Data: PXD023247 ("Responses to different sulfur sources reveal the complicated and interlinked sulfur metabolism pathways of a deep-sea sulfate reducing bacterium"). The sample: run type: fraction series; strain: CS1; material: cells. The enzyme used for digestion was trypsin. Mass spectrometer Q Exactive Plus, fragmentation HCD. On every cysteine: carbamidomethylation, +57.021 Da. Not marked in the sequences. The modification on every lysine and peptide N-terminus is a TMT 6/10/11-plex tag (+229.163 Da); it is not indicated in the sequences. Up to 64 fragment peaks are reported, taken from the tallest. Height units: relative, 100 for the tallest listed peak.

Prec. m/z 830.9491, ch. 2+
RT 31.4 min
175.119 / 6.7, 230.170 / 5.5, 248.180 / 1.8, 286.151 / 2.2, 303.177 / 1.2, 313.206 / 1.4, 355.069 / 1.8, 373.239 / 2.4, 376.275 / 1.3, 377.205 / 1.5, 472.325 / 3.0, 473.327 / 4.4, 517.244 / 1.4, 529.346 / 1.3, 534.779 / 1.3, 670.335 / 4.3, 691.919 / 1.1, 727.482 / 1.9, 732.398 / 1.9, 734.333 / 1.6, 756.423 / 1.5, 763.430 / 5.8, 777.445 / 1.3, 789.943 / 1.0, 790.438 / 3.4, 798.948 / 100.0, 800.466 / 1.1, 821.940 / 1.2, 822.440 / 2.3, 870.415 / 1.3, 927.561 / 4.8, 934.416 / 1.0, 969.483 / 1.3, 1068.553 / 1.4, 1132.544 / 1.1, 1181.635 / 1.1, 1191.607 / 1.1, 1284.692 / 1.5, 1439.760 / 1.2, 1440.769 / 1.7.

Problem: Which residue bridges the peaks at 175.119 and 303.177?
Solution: A difference of 128.058 is observed; it matches glutamine (Q), residue mass 128.059.

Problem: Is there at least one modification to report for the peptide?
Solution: Yes. The peptide carries the following: oxidation on M1.

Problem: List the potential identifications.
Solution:
  M[+15.9949]NQDAEVVLIQR | near certain

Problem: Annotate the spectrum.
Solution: 175.119: y(1); 303.177: y(2); 529.346: y(4); 727.482: y(6); 927.561: y(8); 1284.692: y(11); 377.205: b(1); 734.333: b(4); 934.416: b(6); 1132.544: b(8); 286.151: y(2)-NH3; 670.335: b(4)-CH4SO; 870.415: b(6)-CH4SO; 969.483: b(7)-CH4SO; 1068.553: b(8)-CH4SO; 1181.635: b(9)-CH4SO; 798.948: precursor-CH4SO^2; 821.940: precursor-H2O^2; 822.440: precursor-NH3^2; 230.170: whole tag